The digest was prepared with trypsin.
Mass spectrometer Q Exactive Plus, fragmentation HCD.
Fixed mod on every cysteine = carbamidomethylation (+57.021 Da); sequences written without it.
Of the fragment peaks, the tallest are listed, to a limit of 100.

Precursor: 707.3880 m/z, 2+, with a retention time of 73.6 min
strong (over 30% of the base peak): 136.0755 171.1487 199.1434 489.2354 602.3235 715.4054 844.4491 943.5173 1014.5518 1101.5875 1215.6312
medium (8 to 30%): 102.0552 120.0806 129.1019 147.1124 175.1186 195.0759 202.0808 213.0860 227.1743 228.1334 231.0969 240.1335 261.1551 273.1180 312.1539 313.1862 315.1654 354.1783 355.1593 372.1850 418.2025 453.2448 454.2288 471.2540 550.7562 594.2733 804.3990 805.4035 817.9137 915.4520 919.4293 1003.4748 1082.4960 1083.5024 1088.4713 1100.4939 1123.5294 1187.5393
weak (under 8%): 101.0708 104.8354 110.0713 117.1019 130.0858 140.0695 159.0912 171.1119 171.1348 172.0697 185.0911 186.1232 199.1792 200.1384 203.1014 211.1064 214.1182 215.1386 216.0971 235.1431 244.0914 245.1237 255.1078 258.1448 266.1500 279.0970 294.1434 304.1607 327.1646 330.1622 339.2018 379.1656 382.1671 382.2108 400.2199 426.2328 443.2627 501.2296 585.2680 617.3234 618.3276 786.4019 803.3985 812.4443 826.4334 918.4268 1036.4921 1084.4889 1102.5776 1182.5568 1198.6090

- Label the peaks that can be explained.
  175.12 = y1 +R, 304.16 = y2 +E, 418.20 = y3 +N, 489.24 = y4 +A, 602.32 = y5 +L, 715.41 = y6 +I, 844.45 = y7 +E, 943.52 = y8 +V, 1014.55 = y9 +A, 1101.59 = y10 +S, 1215.63 = y11 +N, 199.14 = b2 +VV, 313.19 = b3 +N, 400.22 = b4 +S, 471.25 = b5 +A, 812.44 = b8 +VEI, 826.43 = y7-H2O, 1198.61 = y11-NH3, 382.21 = b4-H2O, 453.24 = b5-H2O, 454.23 = b5-NH3, 171.15 = a2, 443.26 = a5, 171.11 = internal AV, 186.12 = internal VN-CO, 199.18 = internal IL-CO, 202.08 = internal NS, 214.12 = internal VN, 216.10 = internal NE-CO, 227.17 = internal IL, 240.13 = internal SAV-H2O, 244.09 = internal NE, 255.11 = internal NSA-H2O, 258.14 = internal SAV, 273.12 = internal NSA, 372.19 = internal VNSA, 102.06 = imm. E

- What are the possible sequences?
  VVNSAVEILANER
Confidence in the match: 99%
Likely also present: ETVYDWENLNK, charge 2, m/z 705.83; its peaks: 147.11 = y1, 231.10 = b2, 261.16 = y2, 330.16 = b3, 617.32 = y5, 803.40 = y6, 918.43 = y7